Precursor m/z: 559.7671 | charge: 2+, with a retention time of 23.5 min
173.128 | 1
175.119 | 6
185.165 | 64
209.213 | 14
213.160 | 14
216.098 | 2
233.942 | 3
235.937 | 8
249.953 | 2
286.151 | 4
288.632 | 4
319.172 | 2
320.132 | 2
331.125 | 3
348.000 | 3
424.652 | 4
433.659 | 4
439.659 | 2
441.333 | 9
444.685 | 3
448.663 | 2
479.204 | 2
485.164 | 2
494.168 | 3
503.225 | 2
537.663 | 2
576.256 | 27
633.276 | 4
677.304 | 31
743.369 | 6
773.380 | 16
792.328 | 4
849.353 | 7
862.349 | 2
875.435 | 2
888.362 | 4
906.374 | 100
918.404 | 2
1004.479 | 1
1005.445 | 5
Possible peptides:
1) LVGGDTPC(cam)SGR (99%)
Chemical formula: C44H75N15O17S
Theoretical neutral mass: 1117.5186 Da
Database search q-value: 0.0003
Source protein: CD5 antigen-like (Cd5l, Q9QWK4)
Taxon: Mus musculus
Peak annotations: 175.12 -> y(1), 185.17 -> a(2), 213.16 -> b(2), 288.63 -> y(5)²⁺, 319.17 -> y(3), 331.13 -> int GGDT, 444.69 -> y(9)-H2O²⁺, 479.20 -> y(4), 503.23 -> y(10)²⁺, 576.26 -> y(5), 677.30 -> y(6), 792.33 -> y(7), 849.35 -> y(8), 888.36 -> y(9)-H2O, 906.37 -> y(9), 1005.45 -> y(10)

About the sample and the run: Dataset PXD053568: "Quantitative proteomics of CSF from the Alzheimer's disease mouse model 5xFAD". The biological source of the sample is Mus musculus. Protease for the digest: trypsin. Spectra were recorded on Q Exactive HF using HCD fragmentation.